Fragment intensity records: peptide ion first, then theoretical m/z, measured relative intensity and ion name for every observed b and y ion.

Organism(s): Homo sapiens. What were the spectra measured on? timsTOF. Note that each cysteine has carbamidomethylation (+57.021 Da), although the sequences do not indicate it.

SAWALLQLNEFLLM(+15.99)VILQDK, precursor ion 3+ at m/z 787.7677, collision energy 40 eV
345.156	27	b(3)
416.193	99	b(4)
529.277	100	b(5)
618.357	100	y(10)²⁺
715.435	68	y(6)
739.900	73	y(12)²⁺
770.420	57	b(7)
796.442	11	y(13)²⁺
883.504	58	b(8)
917.013	74	y(15)²⁺
1009.074	71	y(17)²⁺

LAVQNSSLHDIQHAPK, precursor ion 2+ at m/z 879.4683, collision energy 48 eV
244.166	76	y(2)
315.203	96	y(3)
452.262	100	y(4)
526.298	40	b(5)
613.330	64	b(6)
693.404	37	y(6)
700.362	84	b(7)
808.431	26	y(7)
945.490	65	y(8)
950.505	44	b(9)
1058.574	59	y(9)
1065.532	46	b(10)
1306.675	9	b(12)

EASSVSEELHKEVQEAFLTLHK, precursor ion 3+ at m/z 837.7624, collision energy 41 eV
284.172	30	y(2)
375.151	45	b(4)
415.250	42	y(7)²⁺
498.303	21	y(4)
543.801	48	y(9)²⁺
561.251	33	b(6)
611.388	58	y(5)
713.346	38	b(13)²⁺
721.904	48	y(12)²⁺
758.456	30	y(6)
777.376	27	b(14)²⁺
790.433	38	y(13)²⁺
829.493	13	y(7)
841.897	41	b(15)²⁺
911.497	41	y(15)²⁺
932.421	42	b(9)
976.018	100	y(16)²⁺
1019.534	41	y(17)²⁺
1069.068	28	y(18)²⁺
1086.594	33	y(9)
1112.584	32	y(19)²⁺
1156.100	42	y(20)²⁺
1185.663	42	y(10)

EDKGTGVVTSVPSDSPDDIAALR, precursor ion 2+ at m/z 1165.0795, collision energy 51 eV
543.361	100	y(5)
658.388	48	y(6)
687.331	61	b(7)
786.399	30	b(8)
957.500	56	y(9)
1073.547	33	b(11)
1256.612	98	y(12)
1257.632	31	b(13)
1442.712	69	y(14)

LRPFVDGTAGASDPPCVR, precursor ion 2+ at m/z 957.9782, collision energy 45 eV
628.324	78	y(5)
728.409	37	b(6)
957.515	83	b(9)
958.441	100	y(9)
1130.526	34	y(11)
1287.633	67	b(13)

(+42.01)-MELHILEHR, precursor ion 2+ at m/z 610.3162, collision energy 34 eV
303.101	42	b(2)
312.178	50	y(2)
441.220	58	y(3)
553.244	36	b(4)
554.305	74	y(4)
666.328	55	b(5)
667.389	39	y(5)
779.412	78	b(6)
804.448	100	y(6)
908.455	19	b(7)
917.532	31	y(7)
1045.514	28	b(8)
1046.574	94	y(8)

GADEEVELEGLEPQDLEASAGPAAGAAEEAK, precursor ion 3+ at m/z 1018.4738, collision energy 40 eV
457.733	98	y(10)²⁺
502.178	81	b(5)
730.289	56	b(7)
746.368	51	y(8)
817.405	100	y(9)
843.373	75	b(8)
891.929	81	y(19)²⁺
914.458	70	y(10)
956.450	98	y(20)²⁺
971.479	45	y(11)
972.416	87	b(9)
1042.516	46	y(12)
1142.521	50	b(11)
1271.564	26	b(12)
1405.664	51	y(28)²⁺

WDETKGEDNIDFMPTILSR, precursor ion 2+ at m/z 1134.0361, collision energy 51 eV
262.151	62	y(2)
375.235	100	y(3)
431.156	46	b(3)
488.319	84	y(4)
532.204	43	b(4)
660.299	45	b(5)
686.420	88	y(6)
717.320	55	b(6)
817.460	26	y(7)
846.363	53	b(7)
961.390	16	b(8)
964.528	55	y(8)
1075.433	58	b(9)
1079.555	26	y(9)
1192.639	23	y(10)
1303.544	35	b(11)

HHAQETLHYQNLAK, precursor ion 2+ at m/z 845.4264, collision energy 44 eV
275.125	56	b(2)
445.277	21	y(4)
573.336	22	y(5)
736.399	50	y(6)
873.458	12	y(7)
954.454	38	b(8)
986.542	5	y(8)
1087.589	20	y(9)
1117.517	20	b(9)
1216.632	22	y(10)
1415.728	100	y(12)

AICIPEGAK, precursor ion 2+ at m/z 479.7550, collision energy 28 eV
275.171	24	y(3)
345.159	25	b(3)
404.214	29	y(4)
501.267	97	y(5)
614.351	63	y(6)
774.381	100	y(7)

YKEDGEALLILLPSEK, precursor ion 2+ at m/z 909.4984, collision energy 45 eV
276.155	100	y(2)
292.166	77	b(2)
421.208	67	b(3)
460.240	87	y(4)
573.324	96	y(5)
593.257	58	b(5)
686.408	46	y(6)
793.336	35	b(7)
799.492	50	y(7)
906.420	38	b(8)
912.576	66	y(8)
1019.504	61	b(9)
1096.698	7	y(10)
1132.589	19	b(10)
1225.740	29	y(11)
1245.672	7	b(11)
1282.762	41	y(12)
1397.789	34	y(13)
1526.831	54	y(14)
1542.841	48	b(14)

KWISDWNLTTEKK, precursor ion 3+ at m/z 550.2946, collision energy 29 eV
505.298	32	y(4)
606.346	100	y(5)
719.430	13	y(6)
760.891	39	y(12)²⁺
816.404	45	b(6)
833.473	19	y(7)
930.447	51	b(7)
1019.552	31	y(8)

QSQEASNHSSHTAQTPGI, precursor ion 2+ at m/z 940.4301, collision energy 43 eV
387.224	100	y(4)
473.199	17	b(4)
745.311	86	b(7)
824.426	55	y(8)
1365.578	66	b(13)

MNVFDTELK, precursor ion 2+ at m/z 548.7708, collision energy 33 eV
246.091	36	b(2)
260.197	30	y(2)
345.159	6	b(3)
389.239	15	y(3)
490.287	34	y(4)
605.314	23	y(5)
607.254	18	b(5)
752.383	100	y(6)
851.451	18	y(7)
965.494	20	y(8)